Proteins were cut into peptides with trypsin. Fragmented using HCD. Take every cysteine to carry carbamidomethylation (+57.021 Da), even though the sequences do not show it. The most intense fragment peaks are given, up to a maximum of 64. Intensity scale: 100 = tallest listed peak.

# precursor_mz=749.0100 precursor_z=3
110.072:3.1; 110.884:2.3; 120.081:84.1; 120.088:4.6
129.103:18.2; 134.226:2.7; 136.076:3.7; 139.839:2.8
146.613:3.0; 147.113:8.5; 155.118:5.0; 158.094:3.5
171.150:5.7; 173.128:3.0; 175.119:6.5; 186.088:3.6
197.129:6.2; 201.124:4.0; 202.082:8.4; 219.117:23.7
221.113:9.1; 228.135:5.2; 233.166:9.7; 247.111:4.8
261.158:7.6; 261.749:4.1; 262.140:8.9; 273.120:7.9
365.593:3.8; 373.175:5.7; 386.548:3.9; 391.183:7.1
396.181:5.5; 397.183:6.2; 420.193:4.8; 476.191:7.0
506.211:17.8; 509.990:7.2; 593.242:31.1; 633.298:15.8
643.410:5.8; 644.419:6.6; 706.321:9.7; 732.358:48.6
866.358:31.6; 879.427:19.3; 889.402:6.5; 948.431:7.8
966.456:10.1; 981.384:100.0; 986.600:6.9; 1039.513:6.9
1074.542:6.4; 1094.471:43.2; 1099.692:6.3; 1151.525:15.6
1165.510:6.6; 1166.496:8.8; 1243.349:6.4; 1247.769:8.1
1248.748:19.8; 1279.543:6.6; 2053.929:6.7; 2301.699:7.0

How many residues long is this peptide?
19 residues in total.

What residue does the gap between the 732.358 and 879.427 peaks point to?
Gap of 147.069 observed, consistent with residue mass 147.068 for phenylalanine (F).

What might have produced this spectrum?
KM(+15.99)VEEVFSNAIDCLSDEDK
Reliability: high, 90%
Competing matches: none in contention

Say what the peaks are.
120.081 -> Imm-F; 129.103 -> y1-H2O; 147.113 -> y1; 158.094 -> internal-NA-CO; 173.128 -> internal-LS-CO; 186.088 -> internal-NA; 201.124 -> internal-LS; 202.082 -> internal-SN; 219.117 -> internal-M(+15.99)V-CO; 247.111 -> internal-M(+15.99)V; 262.140 -> y2; 273.120 -> internal-SNA; 373.175 -> y3-H2O; 391.183 -> y3; 506.211 -> y4; 593.242 -> y5; 633.298 -> b5; 706.321 -> y6; 732.358 -> b6; 866.358 -> y7; 879.427 -> b7; 966.456 -> b8; 981.384 -> y8; 1094.471 -> y9; 1151.525 -> b10; 1165.510 -> y10; 1279.543 -> y11

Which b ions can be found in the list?
b5, b6, b7, b8 and b10.

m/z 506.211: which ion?
The m/z 506.211 peak is y4, meaning the last 4 residues (DEDK), charge 1+.